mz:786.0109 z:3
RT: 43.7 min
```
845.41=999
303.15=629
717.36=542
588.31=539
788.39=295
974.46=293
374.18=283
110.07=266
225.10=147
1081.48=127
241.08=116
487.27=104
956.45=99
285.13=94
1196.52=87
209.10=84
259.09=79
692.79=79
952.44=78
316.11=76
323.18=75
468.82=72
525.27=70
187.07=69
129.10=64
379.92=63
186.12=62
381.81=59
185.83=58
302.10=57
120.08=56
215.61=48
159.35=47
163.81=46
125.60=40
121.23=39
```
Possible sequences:
* KGHLEEEEEDGEEGAETLAHF | 99%
Formula: C99H146N26O41
Share of listed intensity explained: 86%
From protein: Transferrin receptor protein 2 (TFR2, Q9UP52)
Fragment ions: H immonium = 110.07; F immonium = 120.08; b_2 = 186.12; internal GE = 187.07; internal AH = 209.10; internal EE-H2O = 241.08; internal EE = 259.09; y_2-H2O = 285.13; internal EDG = 302.10; y_2 = 303.15; internal GEE = 316.11; b_3 = 323.18; y_3 = 374.18; y_4 = 487.27; y_5 = 588.31; y_6 = 717.36; y_7 = 788.39; y_8 = 845.41; b_8 = 952.44; y_9-H2O = 956.45; y_9 = 974.46; b_9 = 1081.48; b_10 = 1196.52

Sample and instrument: The sample originates from Homo sapiens. Peptides were fragmented with HCD.